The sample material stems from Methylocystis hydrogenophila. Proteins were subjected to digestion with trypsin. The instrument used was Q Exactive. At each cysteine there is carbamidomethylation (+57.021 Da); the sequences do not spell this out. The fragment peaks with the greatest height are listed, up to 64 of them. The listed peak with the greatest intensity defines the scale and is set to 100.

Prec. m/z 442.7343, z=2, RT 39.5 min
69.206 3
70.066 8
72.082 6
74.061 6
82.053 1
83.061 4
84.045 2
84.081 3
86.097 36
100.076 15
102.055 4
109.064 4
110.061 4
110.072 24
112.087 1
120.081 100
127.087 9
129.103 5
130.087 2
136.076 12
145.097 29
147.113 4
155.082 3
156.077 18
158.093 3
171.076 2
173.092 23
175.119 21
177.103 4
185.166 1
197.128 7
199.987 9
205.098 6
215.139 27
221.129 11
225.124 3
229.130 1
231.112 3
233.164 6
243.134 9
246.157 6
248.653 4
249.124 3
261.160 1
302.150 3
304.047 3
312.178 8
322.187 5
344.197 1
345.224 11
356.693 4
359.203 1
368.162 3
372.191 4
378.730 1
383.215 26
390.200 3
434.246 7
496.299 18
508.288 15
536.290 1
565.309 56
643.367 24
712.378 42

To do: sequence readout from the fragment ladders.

At charge 2+, a precursor m/z of 442.7343 gives a neutral mass of 883.454 Da.

y series, read from the C-terminus, starting from water plus a proton (19.018):
y1 175.119: +156.101 = R
y2 246.157: +71.038 = A
y3 345.224: +99.067 = V
y4 508.288: +163.064 = Y
y5 565.309: +57.021 = G
y6 712.378: +147.069 = F
From the final y ion to the full peptide (MH+): 172.08 = a gap, perhaps A + T

From these steps alone: [gap 172.08]FGYVAR.

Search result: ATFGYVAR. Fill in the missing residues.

AT weighs 172.085, for the gap of 172.08.
The whole peptide comes to 883.455 Da, against 883.454 measured.

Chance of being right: 0.99
Interpreted peaks: {"V immonium": 72.082, "T immonium": 74.061, "R-NH3 immonium": 112.087, "F immonium": 120.081, "Y immonium": 136.076, "a2": 145.097, "b2-H2O": 155.082, "y1-NH3": 158.093, "b2": 173.092, "y1": 175.119, "FG-CO internal": 177.103, "FG internal": 205.098, "TF-CO internal": 221.129, "y2-NH3": 229.130, "TF-H2O internal": 231.112, "y2": 246.157, "TF internal": 249.124, "b3-H2O": 302.150, "y3": 345.224, "y6++": 356.693, "FGY internal": 368.162, "y4": 508.288, "y5": 565.309, "y6": 712.378}